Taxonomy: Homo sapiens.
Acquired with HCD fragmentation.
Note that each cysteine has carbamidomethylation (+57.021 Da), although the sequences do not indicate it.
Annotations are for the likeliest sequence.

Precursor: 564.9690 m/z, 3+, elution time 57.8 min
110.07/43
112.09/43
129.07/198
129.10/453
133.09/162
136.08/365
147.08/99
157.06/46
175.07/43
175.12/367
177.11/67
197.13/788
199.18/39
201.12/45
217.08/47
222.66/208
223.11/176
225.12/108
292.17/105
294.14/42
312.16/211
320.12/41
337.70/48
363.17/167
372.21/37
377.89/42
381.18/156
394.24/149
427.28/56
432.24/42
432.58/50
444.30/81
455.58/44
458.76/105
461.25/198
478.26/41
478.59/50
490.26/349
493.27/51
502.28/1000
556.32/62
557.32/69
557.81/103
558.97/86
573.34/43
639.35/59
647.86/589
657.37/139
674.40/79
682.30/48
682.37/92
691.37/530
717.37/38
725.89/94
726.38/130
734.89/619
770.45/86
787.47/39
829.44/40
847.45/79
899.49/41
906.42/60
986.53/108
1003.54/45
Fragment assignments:
112.09,imm. R-NH3
136.08,imm. Y
147.08,SS-CO internal
157.06,SS-H2O internal
175.07,SS internal
175.12,y1
197.13,a2
201.12,IS internal
217.08,SE internal
222.66,y3++
225.12,b2
292.17,YK internal
294.14,b3-H2O
312.16,b3
337.70,y5++
381.18,b4-H2O
394.24,y6++
427.28,y3-NH3
444.30,y3
458.76,y7++
461.25,y11+++
490.26,y12+++
493.27,y8-H2O++
502.28,y8++
556.32,y4-NH3
557.32,y9-H2O++
557.81,y9-NH3++
558.97,precursor-H2O+++
573.34,y4
639.35,y10-NH3++
647.86,y10++
657.37,y5-NH3
674.40,y5
682.37,y11-H2O++
691.37,y11++
725.89,y12-H2O++
726.38,y12-NH3++
734.89,y12++
770.45,y6-NH3
787.47,y6
899.49,y7-NH3
906.42,b8
986.53,y8-NH3
1003.54,y8
Shortlist: {"[-17.0265]-QISSYKSEITELRR": "firm"}
PTMs: cyclisation to pyroglutamate on the N-terminus
Formula: C73H121N21O25
Calculated monoisotopic mass: 1691.8842 Da
Error: +0.5 ppm
Protein's organism: Homo sapiens
Neutral mass: 1691.885 Da
Order not shown by the fragments: Q1-I2, Y5-K6, L12-R13